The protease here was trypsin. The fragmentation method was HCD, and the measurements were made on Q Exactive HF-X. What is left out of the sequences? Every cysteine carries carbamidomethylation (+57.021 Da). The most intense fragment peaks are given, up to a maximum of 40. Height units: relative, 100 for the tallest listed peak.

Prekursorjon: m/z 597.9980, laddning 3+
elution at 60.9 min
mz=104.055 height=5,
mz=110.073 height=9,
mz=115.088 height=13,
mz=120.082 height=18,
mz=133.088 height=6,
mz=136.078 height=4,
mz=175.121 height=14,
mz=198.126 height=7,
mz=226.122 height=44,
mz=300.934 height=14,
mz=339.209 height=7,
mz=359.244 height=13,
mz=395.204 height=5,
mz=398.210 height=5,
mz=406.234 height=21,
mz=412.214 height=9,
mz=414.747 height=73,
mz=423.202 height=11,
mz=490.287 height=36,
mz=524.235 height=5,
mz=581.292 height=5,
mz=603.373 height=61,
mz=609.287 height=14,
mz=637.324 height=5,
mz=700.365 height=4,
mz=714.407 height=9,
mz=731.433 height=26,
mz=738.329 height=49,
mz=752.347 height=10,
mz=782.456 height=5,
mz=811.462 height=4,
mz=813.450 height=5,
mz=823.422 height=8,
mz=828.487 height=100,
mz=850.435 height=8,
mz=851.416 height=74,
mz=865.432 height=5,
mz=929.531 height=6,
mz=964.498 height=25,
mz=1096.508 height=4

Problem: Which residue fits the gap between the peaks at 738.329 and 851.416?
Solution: The gap comes to 113.087. The residue that fits is leucine or isoleucine (L/I), residue mass 113.084.

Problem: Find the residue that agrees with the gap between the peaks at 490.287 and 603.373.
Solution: Spacing 113.086 -> leucine or isoleucine (L/I), residue mass 113.084.

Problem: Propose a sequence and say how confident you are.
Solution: VDAHWEIIPQIMAIR
Est. probability: 0.99
Other possibilities: none found

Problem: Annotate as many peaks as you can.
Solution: 828.487 = y7+, 851.416 = b7+, 414.747 = y7++, 603.373 = y5+, 738.329 = b6+, 226.122 = int(PQ), 490.287 = y4+, 731.433 = y6+, 964.498 = b8+, 406.234 = y7-NH3++, 175.121 = y1+, 609.287 = b5+, 359.244 = y3+, 423.202 = b4+, 110.073 = Imm-H, 714.407 = y6-NH3+, 823.422 = a7+, 198.126 = int(PQ-CO), 339.209 = int(IPQ), 581.292 = a5+, 524.235 = int(AHWE), 104.055 = Imm-M, 811.462 = y7-NH3+

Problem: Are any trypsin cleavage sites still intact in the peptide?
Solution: Missed cleavages: none.